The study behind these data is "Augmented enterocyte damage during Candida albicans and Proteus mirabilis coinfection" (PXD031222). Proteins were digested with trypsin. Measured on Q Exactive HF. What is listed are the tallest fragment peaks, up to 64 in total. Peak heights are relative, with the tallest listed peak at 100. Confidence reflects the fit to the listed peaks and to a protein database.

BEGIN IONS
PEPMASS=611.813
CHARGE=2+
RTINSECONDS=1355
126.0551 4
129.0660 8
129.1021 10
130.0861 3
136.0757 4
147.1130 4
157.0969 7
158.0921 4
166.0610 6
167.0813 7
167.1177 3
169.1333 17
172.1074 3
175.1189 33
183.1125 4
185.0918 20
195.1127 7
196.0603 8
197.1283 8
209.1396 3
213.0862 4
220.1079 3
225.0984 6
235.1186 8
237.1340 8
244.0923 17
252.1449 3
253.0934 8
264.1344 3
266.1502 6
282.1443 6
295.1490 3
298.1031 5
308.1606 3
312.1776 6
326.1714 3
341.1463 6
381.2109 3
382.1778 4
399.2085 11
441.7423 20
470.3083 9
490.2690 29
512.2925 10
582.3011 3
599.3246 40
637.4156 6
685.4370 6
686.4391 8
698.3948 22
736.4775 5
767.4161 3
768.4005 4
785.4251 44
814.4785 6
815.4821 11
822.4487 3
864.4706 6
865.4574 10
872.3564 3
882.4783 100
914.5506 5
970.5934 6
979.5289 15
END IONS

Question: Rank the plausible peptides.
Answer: {"AGDPPSVSLSHR": 0.99}

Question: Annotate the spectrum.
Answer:
129.0660: b2
157.0969: int(PS-CO)
158.0921: y1-NH3
167.0813: int(PS-H2O)
167.1177: int(PP-CO)
175.1189: y1
185.0918: int(PS)
195.1127: int(PP)
213.0862: int(DP)
225.0984: int(SH)
244.0923: b3
264.1344: int(PPS-H2O)
282.1443: int(PPS)
295.1490: y2-NH3
312.1776: y2
341.1463: b4
381.2109: int(PPSV)
399.2085: y3
441.7423: y8 2+
490.2690: y9 2+
512.2925: y4
582.3011: y5-NH3
599.3246: y5
698.3948: y6
767.4161: y7-H2O
768.4005: y7-NH3
785.4251: y7
864.4706: y8-H2O
865.4574: y8-NH3
882.4783: y8
979.5289: y9

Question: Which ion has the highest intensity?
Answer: m/z 882.4783 is labelled y8, which refers to the last 8 residues (PSVSLSHR), charge 1+.

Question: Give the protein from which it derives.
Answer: tRNA uridine 5-carboxymethylaminomethyl modification enzyme MnmG (mnmG, B4F0D8, Proteus mirabilis), residues 175 to 186.

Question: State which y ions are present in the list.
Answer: y1, y2, y3, y4, y5, y6, y7, y8 and y9.

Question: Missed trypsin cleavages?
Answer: No site was missed.